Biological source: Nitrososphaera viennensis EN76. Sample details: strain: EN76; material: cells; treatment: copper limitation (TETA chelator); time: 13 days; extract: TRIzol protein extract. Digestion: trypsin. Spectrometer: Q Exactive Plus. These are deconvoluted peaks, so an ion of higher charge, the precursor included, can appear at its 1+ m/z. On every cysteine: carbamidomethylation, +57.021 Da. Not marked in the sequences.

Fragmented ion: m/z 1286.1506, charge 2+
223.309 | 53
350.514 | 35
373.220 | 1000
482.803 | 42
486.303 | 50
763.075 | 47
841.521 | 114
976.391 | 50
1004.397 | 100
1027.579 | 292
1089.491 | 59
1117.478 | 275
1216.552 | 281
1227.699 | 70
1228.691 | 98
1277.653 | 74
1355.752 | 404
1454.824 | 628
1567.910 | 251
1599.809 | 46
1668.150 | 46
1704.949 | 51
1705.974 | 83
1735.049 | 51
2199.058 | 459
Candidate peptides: {"YSVDDSAEHLVQTVGEELLIPTR": "90%"}
Mods: none | Formula: C112H179N29O40 | Calculated monoisotopic mass: 2570.2864 Da | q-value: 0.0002 | Organism: Nitrososphaera viennensis | Observed mass: 2570.287 Da
Labelled peaks: {"373.220": "y3", "1454.824": "y13", "2199.058": "b20", "1355.752": "y12", "1027.579": "y9", "1216.552": "b11", "1117.478": "b10", "1567.910": "y14", "841.521": "y7", "1004.397": "b9", "1277.653": "parent-NH3++", "1227.699": "y11", "1089.491": "a10", "1704.949": "y15", "486.303": "y4"}